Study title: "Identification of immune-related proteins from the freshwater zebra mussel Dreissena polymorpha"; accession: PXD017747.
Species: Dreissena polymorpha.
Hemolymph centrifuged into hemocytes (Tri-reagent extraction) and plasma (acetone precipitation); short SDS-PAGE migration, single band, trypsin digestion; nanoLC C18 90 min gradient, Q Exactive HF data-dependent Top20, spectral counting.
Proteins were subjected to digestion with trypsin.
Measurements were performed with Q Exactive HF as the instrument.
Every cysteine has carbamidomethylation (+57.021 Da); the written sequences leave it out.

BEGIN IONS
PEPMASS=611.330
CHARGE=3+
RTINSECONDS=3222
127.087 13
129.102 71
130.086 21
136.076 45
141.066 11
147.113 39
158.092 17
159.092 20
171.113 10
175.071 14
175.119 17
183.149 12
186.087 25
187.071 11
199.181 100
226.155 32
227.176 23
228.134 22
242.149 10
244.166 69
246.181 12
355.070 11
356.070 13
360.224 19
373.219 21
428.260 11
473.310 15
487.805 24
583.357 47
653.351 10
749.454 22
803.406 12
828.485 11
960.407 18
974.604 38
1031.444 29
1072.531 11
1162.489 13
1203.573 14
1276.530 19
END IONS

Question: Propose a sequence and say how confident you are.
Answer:
* IINADTDDPKYIINVK (99%)

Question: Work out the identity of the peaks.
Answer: 129.10 y1-H2O | 130.09 y1-NH3 | 136.08 imm(Y) | 147.11 y1 | 199.18 a2 | 227.18 b2 | 246.18 y2 | 360.22 y3 | 473.31 y4 | 487.81 y8(2+) | 653.35 y11(2+) | 749.45 y6 | 803.41 y14(2+) | 974.60 y8

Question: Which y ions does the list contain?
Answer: y1, y2, y3, y4, y6, y8, y11 and y14.